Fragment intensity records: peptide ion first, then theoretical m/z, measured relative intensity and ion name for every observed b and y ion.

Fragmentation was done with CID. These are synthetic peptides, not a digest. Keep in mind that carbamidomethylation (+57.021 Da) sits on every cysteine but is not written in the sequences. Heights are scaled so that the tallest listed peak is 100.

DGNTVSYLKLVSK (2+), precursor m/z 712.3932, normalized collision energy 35
937.572 = 100% (y_8);
654.880 = 83% (y_12 2+);
1036.640 = 29% (y_9);
1190.642 = 22% (b_11);
850.394 = 20% (b_8);
446.297 = 19% (y_4);
469.289 = 16% (y_8 2+);
687.476 = 16% (y_6);
574.247 = 14% (b_6);
234.145 = 13% (y_2);
1091.573 = 13% (b_10);
333.213 = 10% (y_3);
388.146 = 10% (b_4);
569.348 = 9% (y_10 2+);
626.369 = 9% (y_11 2+);
1137.688 = 7% (y_10);
518.824 = 5% (y_9 2+);
1277.674 = 5% (b_12);
487.215 = 4% (b_5);
287.099 = 3% (b_3);
978.489 = 3% (b_9);
546.290 = 2% (b_10 2+);
595.824 = 2% (b_11 2+);
639.340 = 2% (b_12 2+);
737.310 = 1% (b_7)

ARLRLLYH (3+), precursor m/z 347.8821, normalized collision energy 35
443.785 = 100% (b_7 2+);
156.077 = 25% (y_1);
362.253 = 11% (b_6 2+);
249.169 = 8% (b_4 2+);
407.750 = 6% (y_6 2+);
319.140 = 4% (y_2);
228.146 = 2% (b_2);
305.711 = 2% (b_5 2+);
432.224 = 2% (y_3);
545.308 = 2% (y_4);
723.499 = 1% (b_6)

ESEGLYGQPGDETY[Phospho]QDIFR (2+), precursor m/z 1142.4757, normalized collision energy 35
1420.578 = 100% (y_11);
1605.658 = 19% (y_13);
864.373 = 13% (b_8);
884.864 = 8% (y_14 2+);
1133.475 = 7% (b_11);
969.917 = 6% (y_16 2+);
1022.434 = 6% (y_7);
1077.954 = 6% (y_18 2+);
1606.594 = 6% (b_14);
678.357 = 4% (y_5);
1323.525 = 4% (y_10);
516.230 = 3% (b_5);
550.298 = 3% (y_4);
679.293 = 3% (b_6);
710.793 = 3% (y_11 2+);
736.315 = 3% (b_7);
921.387 = 3% (y_6);
1262.517 = 3% (b_12);
1266.504 = 3% (y_9);
1734.653 = 3% (b_15);
1768.721 = 3% (y_14);
774.822 = 2% (y_12 2+);
941.406 = 2% (y_15 2+);
1018.448 = 2% (b_10);
1034.438 = 2% (y_17 2+);
1962.764 = 2% (b_17);
435.271 = 1% (y_3);
662.266 = 1% (y_10 2+);
803.333 = 1% (y_13 2+);
961.426 = 1% (b_9);
1151.477 = 1% (y_8);
1363.565 = 1% (b_13)

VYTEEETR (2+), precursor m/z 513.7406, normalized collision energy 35
764.342 = 100% (y_6);
263.139 = 26% (b_2);
663.294 = 13% (y_5);
534.252 = 10% (y_4);
276.167 = 7% (y_2);
364.187 = 7% (b_3);
382.675 = 6% (y_6 2+);
405.209 = 6% (y_3);
464.206 = 5% (y_7 2+);
493.229 = 4% (b_4);
927.405 = 4% (y_7);
175.119 = 3% (y_1);
622.272 = 2% (b_5);
751.314 = 2% (b_6);
852.362 = 2% (b_7)

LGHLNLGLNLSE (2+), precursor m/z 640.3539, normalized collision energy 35
632.325 = 100% (y_6);
818.488 = 92% (b_8);
1045.615 = 67% (b_10);
566.827 = 64% (b_11 2+);
523.311 = 56% (b_10 2+);
235.092 = 48% (y_2);
462.219 = 46% (y_4);
583.812 = 35% (y_11 2+);
535.299 = 28% (b_5);
648.383 = 25% (b_6);
932.531 = 22% (b_9);
348.177 = 16% (y_3);
575.304 = 16% (y_5);
745.409 = 9% (y_7);
705.404 = 4% (b_7);
859.452 = 4% (y_8);
409.748 = 3% (b_8 2+);
555.301 = 3% (y_10 2+);
466.769 = 2% (b_9 2+);
1132.647 = 2% (b_11)

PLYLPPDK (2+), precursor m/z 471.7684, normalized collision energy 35
732.393 = 100% (y_6);
456.245 = 50% (y_4);
211.144 = 26% (b_2);
374.207 = 26% (b_3);
569.329 = 19% (y_5);
487.292 = 17% (b_4);
845.477 = 11% (y_7);
796.424 = 5% (b_7);
262.140 = 4% (y_2);
147.113 = 3% (y_1);
359.193 = 3% (y_3);
423.242 = 3% (y_7 2+);
584.344 = 3% (b_5);
228.626 = 1% (y_4 2+)

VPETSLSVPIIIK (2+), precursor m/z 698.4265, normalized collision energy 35
648.892 = 100% (y_12 2+);
769.518 = 90% (y_7);
583.418 = 57% (y_5);
1070.682 = 48% (y_10);
969.634 = 43% (y_9);
882.602 = 39% (y_8);
1199.725 = 32% (y_11);
682.486 = 27% (y_6);
627.335 = 15% (b_6);
813.435 = 13% (b_8);
1023.572 = 9% (b_10);
326.171 = 8% (b_3);
427.219 = 8% (b_4);
1136.656 = 8% (b_11);
514.251 = 7% (b_5);
260.197 = 6% (y_2);
714.367 = 6% (b_7);
373.281 = 5% (y_3);
486.365 = 3% (y_4);
1249.740 = 3% (b_12);
1296.777 = 3% (y_12);
535.845 = 1% (y_10 2+)

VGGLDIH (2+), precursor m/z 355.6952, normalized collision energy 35
611.315 = 100% (y_6);
554.293 = 90% (y_5);
269.161 = 41% (y_2);
157.097 = 35% (b_2);
442.230 = 31% (b_5);
555.314 = 22% (b_6);
384.188 = 19% (y_3);
327.203 = 10% (b_4);
156.077 = 7% (y_1);
497.272 = 7% (y_4);
214.119 = 6% (b_3);
306.161 = 1% (y_6 2+)

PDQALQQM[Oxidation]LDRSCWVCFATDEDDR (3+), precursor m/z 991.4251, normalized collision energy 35
1128.426 = 100% (y_9);
922.925 = 63% (b_15 2+);
928.419 = 61% (b_8);
908.872 = 56% (y_14 2+);
750.290 = 47% (y_6);
821.327 = 45% (y_7);
968.396 = 44% (y_8);
873.390 = 34% (b_14 2+);
1227.495 = 34% (y_10);
1224.504 = 29% (y_19 2+);
1316.565 = 27% (y_21 2+);
1076.474 = 26% (b_17 2+);
1160.475 = 26% (y_18 2+);
1220.030 = 23% (b_20 2+);
649.242 = 19% (y_5);
1156.530 = 19% (b_10);
966.386 = 18% (y_15 2+);
653.325 = 15% (b_6);
780.351 = 15% (b_13 2+);
1096.446 = 15% (y_17 2+);
534.215 = 13% (y_4);
1380.594 = 13% (y_22 2+);
1413.574 = 13% (y_11);
1281.046 = 11% (y_20 2+);
1399.663 = 11% (b_12);
341.146 = 10% (b_3);
781.384 = 10% (b_7);
290.146 = 8% (y_2);
525.267 = 8% (b_5);
564.717 = 8% (y_9 2+);
700.335 = 8% (b_12 2+);
1284.551 = 8% (b_21 2+);
1022.928 = 6% (y_16 2+);
1312.631 = 6% (b_11);
405.173 = 5% (y_3);
412.183 = 5% (b_4);
656.819 = 5% (b_11 2+);
707.291 = 5% (y_11 2+);
1660.637 = 5% (y_13);
787.306 = 3% (y_12 2+);
1002.940 = 3% (b_16 2+);
1041.503 = 3% (b_9);
1162.516 = 3% (b_19 2+);
1342.065 = 3% (b_22 2+);
1573.605 = 3% (y_12);
1844.842 = 3% (b_15);
325.125 = 2% (y_5 2+);
614.251 = 2% (y_10 2+);
1559.694 = 2% (b_13)

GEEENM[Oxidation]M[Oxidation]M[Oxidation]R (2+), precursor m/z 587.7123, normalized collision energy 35
494.680 = 100% (y_7 2+);
730.268 = 96% (y_5);
859.311 = 51% (y_6);
469.190 = 43% (y_3);
445.157 = 35% (b_4);
616.225 = 35% (y_4);
559.199 = 27% (b_5);
187.071 = 18% (b_2);
988.353 = 18% (y_7);
322.154 = 16% (y_2);
706.235 = 16% (b_6);
316.114 = 14% (b_3);
1000.306 = 14% (b_8);
365.638 = 10% (y_5 2+);
430.159 = 10% (y_6 2+);
175.119 = 8% (y_1);
853.270 = 6% (b_7)